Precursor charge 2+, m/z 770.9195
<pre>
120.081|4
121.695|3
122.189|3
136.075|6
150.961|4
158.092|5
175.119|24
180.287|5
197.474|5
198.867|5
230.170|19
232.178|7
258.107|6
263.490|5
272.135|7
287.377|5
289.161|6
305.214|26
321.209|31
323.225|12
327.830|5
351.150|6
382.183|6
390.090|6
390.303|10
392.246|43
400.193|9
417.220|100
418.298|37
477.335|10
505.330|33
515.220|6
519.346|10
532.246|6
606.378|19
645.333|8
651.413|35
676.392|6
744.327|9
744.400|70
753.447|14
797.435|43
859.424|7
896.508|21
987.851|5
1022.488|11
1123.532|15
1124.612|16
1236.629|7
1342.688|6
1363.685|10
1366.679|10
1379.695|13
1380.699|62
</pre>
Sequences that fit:
- (+304.21)-LTYDVLDQNR, confident, 99%
PTMs: a TMTpro tag on the N-terminus
Monoisotopic mass: 1539.8218 Da
Mass error: +1.7 ppm
Bonds covered: 9 of 9
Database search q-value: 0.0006
Protein: Glutathione S-transferase Mu 5 (Gstm5, P48774)
Location: 162-171
Precursor neutral mass: 1539.824 Da
Cleavage: one end was not made by the enzyme
Residues whose order the peaks leave open: none
Annotated peaks: [(417.220, "y3"), (744.400, "y6"), (797.435, "b4"), (418.298, "b1"), (305.214, "tag ion"), (175.119, "y1"), (896.508, "b5"), (1124.612, "b7"), (1123.532, "y9"), (1022.488, "y8"), (390.303, "a1"), (519.346, "b2"), (400.193, "y3-NH3"), (645.333, "y5"), (272.135, "y2-NH3"), (859.424, "y7"), (532.246, "y4"), (515.220, "y4-NH3"), (136.075, "Imm-Y"), (289.161, "y2"), (158.092, "y1-NH3")]

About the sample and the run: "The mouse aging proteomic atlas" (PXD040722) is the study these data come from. The material is from Mus musculus. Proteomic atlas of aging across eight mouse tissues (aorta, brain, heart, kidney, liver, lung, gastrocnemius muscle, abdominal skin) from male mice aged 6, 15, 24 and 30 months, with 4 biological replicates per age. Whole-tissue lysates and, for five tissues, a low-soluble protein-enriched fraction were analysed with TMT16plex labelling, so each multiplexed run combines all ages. Experimental condition: strain: C57BL/6J; genotype: wild type; mixed in run: ages 6, 15, 24 and 30 months. Proteins were digested with trypsin. Data were collected on Orbitrap Fusion Lumos.